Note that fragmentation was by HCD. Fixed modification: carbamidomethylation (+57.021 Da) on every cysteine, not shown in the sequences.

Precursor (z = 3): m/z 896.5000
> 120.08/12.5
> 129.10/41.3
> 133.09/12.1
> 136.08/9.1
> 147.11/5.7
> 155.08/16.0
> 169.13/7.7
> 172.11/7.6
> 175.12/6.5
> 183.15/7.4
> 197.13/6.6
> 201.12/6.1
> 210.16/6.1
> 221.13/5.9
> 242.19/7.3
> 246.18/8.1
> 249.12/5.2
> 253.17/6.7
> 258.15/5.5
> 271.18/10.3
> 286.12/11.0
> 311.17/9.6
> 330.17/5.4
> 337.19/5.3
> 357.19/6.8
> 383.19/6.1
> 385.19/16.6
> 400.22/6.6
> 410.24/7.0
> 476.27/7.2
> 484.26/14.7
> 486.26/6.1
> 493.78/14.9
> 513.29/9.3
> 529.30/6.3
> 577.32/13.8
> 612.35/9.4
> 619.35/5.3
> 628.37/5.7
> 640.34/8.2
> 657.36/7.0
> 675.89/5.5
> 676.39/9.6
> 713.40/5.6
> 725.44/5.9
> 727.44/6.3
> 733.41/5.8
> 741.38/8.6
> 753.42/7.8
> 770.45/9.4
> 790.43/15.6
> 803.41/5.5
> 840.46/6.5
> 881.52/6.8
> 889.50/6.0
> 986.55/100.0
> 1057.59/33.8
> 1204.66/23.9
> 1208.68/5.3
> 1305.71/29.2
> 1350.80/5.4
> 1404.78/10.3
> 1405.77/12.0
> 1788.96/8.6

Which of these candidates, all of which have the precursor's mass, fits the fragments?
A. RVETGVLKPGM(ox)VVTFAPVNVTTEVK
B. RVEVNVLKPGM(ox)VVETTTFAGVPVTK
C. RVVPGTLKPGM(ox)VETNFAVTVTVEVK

RVETGVLKPGM(ox)VVTFAPVNVTTEVK, listed as A. How many b and y ions match? 14 for A, 1 for B and 2 for C.

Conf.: 0.98
Peaks accounted for: 986.55 [y9], 129.10 [y1-H2O], 1057.59 [y10], 1305.71 [y12], 1204.66 [y11], 155.08 [PG internal], 790.43 [y7], 493.78 [y9++], 577.32 [y5], 120.08 [imm(F)], 1405.77 [y13 isotope], 1404.78 [y13], 311.17 [PVN internal], 676.39 [y6], 246.18 [y2], 169.13 [PV-CO internal], 242.19 [LK internal], 476.27 [y4], 410.24 [PVNV internal], 197.13 [PV internal], 529.30 [y10++], 201.12 [VT internal], 889.50 [y8], 221.13 [TF-CO internal], 733.41 [b14-H2O++], 147.11 [y1], 258.15 [TGV internal], 330.17 [VET internal], 249.12 [TF internal]